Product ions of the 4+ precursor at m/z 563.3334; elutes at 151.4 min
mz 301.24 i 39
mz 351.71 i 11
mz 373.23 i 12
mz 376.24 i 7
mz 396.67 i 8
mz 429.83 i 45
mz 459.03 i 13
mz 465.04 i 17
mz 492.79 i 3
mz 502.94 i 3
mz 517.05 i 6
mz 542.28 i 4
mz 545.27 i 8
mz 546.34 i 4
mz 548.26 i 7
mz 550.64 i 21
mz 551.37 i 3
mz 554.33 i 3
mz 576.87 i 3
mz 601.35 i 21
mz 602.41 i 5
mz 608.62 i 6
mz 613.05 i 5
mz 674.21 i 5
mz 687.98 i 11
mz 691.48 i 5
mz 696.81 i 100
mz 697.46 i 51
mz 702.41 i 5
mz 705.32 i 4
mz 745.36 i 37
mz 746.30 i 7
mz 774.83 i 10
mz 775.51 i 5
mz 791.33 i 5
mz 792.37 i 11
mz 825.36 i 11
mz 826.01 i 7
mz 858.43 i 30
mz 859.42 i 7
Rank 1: [TMT6plex]-DESLALPAVNPLVTPQK[TMT6plex], 90%
PTMs: a TMT 6/10/11-plex tag on the N-terminus and a TMT 6/10/11-plex tag on K17 | Calculated monoisotopic mass: 2249.3037 Da | Precursor error: +0.4 ppm | Cleavages seen: 7 of 16 | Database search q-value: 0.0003 | Organism: Homo sapiens | Observed mass: 2249.304 Da | Residues the ladder does not order: D1-L4, P7-A8, V9-V13, P15-Q16
Peak labels:
376.24,y1
601.35,y3
301.24,y3++
702.41,y4
351.71,y4++
613.05,y9++
696.81,y11++
674.21,b4
745.36,b5
373.23,b5++
858.43,b6
429.83,b6++
774.83,b13++
825.36,b14++
687.98,y11-H2O++
602.41,y3 13C
746.30,b5 13C
859.42,b6 13C

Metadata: Source organism: Homo sapiens. The proteins had been digested by trypsin. Instrument: Orbitrap Fusion; fragmentation: CID. MS2 resolution: low (0.5 m/z tolerance).